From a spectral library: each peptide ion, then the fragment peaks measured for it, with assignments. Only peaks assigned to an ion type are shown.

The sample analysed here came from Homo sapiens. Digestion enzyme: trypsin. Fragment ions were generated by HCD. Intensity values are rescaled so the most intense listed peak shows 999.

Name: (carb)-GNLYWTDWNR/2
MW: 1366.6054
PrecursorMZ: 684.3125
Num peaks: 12
101.034 130 b1
136.075 177 Y immonium
159.092 112 W immonium
175.119 291 y1
215.077 999 b2
300.167 432 a3
328.162 359 b3
475.242 549 y3
590.268 137 y4
691.316 284 y5
877.397 779 y6
1040.459 470 y7
Reliability: 0.99

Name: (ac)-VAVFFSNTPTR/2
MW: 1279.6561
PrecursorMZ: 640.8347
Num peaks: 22
114.091 378 a1
120.081 346 F immonium
175.119 401 y1
185.128 452 a2
195.113 350 b2-H2O
213.123 999 b2
219.149 101 VF-CO internal
247.143 92 VF internal
294.182 113 b3-H2O
312.192 292 b3
356.192 158 y3-NH3
373.219 115 y3
588.309 111 y5
657.329 81 y6-H2O
675.342 415 y6
804.400 128 y7-H2O
822.410 699 y7
951.467 163 y8-H2O
969.478 971 y8
1050.535 87 y9-H2O
1068.546 708 y9
1139.578 230 y10
Reliability: 0.99

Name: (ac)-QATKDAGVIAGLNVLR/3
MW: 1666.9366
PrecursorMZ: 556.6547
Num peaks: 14
175.120 106 y1
288.204 44 y2
387.272 29 y3
398.205 340 b8-H2O++
454.746 140 b9-H2O++
463.756 41 b9++
490.268 30 b10-H2O++
501.315 182 y4
550.652 30 parent-H2O+++
614.402 119 y5
671.422 853 y6
742.460 999 y7
813.417 35 b8
855.545 119 y8
Reliability: 0.99